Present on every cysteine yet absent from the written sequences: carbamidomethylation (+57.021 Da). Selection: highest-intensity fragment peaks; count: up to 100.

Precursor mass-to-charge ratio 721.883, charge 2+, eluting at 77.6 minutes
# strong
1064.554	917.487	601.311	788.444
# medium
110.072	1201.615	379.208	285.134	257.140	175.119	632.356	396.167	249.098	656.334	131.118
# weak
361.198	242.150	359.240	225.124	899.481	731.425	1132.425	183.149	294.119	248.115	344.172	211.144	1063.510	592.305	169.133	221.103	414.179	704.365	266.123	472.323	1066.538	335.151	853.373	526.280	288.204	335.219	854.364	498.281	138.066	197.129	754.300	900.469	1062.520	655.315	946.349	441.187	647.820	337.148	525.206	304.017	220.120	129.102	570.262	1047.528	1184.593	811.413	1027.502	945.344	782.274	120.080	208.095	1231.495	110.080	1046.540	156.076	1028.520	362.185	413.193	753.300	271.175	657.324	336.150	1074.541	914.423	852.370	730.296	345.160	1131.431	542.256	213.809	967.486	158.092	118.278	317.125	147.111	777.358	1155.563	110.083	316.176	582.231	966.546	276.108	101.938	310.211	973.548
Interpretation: IQHFEGVCIAIR
Posterior probability: 99%
PTMs: only the fixed ones
Calculated monoisotopic mass: 1441.7500 Da
Intensity explained: 78%
Backbone bonds with an ion: 10 of 11
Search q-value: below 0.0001
Organism: Helicobacter cinaedi
Neutral mass: 1441.751 Da
Order not fixed by the main ion series: I1-Q2
Fragment matches:
110.072	imm H
120.080	imm F
158.092	y1-NH3
175.119	y1
225.124	b2-NH3
242.150	b2
257.140	internal-HF-CO
266.123	internal-QH
271.175	y2-NH3
285.134	internal-HF
288.204	y2
317.125	internal-GVC
345.160	internal-CIA
359.240	y3
361.198	b3-H2O
362.185	b3-NH3
379.208	b3
396.167	internal-HFE-H2O
413.193	internal-QHF
414.179	internal-HFE
472.323	y4
498.281	a4
526.280	b4
592.305	y10-H2O++
601.311	y10++
632.356	y5
655.315	b5
656.334	y11-H2O++
731.425	y6
788.444	y7
811.413	b7
899.481	y8-H2O
900.469	y8-NH3
917.487	y8
1046.540	y9-H2O
1047.528	y9-NH3
1064.554	y9
1155.563	b10
1184.593	y10-NH3
1201.615	y10

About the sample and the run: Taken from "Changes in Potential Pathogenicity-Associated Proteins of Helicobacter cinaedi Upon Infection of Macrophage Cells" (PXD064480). The sample is from Helicobacter cinaedi CCUG 18818 = ATCC BAA-847. Sample conditions: strain: ATCC BAA-847. Digestion protease: trypsin. Analysis was carried out on Q Exactive HF.